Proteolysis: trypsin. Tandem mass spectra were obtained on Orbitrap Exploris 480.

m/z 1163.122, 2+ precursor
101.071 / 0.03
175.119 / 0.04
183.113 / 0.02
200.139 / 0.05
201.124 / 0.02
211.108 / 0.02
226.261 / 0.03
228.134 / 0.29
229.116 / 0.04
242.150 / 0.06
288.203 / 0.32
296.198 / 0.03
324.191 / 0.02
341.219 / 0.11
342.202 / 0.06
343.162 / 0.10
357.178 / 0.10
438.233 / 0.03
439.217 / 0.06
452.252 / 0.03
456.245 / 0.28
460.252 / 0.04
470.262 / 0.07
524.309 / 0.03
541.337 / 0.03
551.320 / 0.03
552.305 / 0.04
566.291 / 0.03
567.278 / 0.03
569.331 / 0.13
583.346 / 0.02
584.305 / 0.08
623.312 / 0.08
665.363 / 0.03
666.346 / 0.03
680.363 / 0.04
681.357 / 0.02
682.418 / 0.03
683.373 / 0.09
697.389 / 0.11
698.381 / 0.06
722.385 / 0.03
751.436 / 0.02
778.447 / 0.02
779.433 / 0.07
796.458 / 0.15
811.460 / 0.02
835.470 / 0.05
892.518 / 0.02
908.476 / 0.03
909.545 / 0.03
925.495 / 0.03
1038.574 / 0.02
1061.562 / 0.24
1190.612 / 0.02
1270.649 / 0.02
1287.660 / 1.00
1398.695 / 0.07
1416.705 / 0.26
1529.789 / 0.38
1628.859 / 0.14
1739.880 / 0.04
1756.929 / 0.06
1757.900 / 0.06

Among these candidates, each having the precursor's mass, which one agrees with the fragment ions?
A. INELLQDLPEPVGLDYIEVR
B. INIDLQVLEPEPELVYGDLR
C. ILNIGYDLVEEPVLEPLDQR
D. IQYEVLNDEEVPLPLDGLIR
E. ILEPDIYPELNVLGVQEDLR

Choice B, INIDLQVLEPEPELVYGDLR. For the b and y ions, the match counts are 5 for A, 20 for B, 2 for C, 3 for D and 2 for E.

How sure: secure, 98%
Fragment assignments:
m/z 175.119: y1
m/z 288.203: y2
m/z 460.252: y4
m/z 623.312: y5
m/z 722.385: y6
m/z 835.470: y7
m/z 1061.562: y9
m/z 1190.612: y10
m/z 1287.660: y11
m/z 1416.705: y12
m/z 1529.789: y13
m/z 1628.859: y14
m/z 1756.929: y15
m/z 228.134: b2
m/z 341.219: b3
m/z 456.245: b4
m/z 569.331: b5
m/z 697.389: b6
m/z 796.458: b7
m/z 909.545: b8
m/z 1398.695: y12-H2O
m/z 1739.880: y15-NH3
m/z 211.108: b2-NH3
m/z 324.191: b3-NH3
m/z 438.233: b4-H2O
m/z 439.217: b4-NH3
m/z 551.320: b5-H2O
m/z 552.305: b5-NH3
m/z 680.363: b6-NH3
m/z 778.447: b7-H2O
m/z 779.433: b7-NH3
m/z 892.518: b8-NH3
m/z 200.139: a2
m/z 541.337: a5
m/z 242.150: internal LQ
m/z 342.202: internal IDL
m/z 343.162: internal NID
m/z 357.178: internal DLQ
m/z 470.262: internal IDLQ
m/z 101.071: Q immonium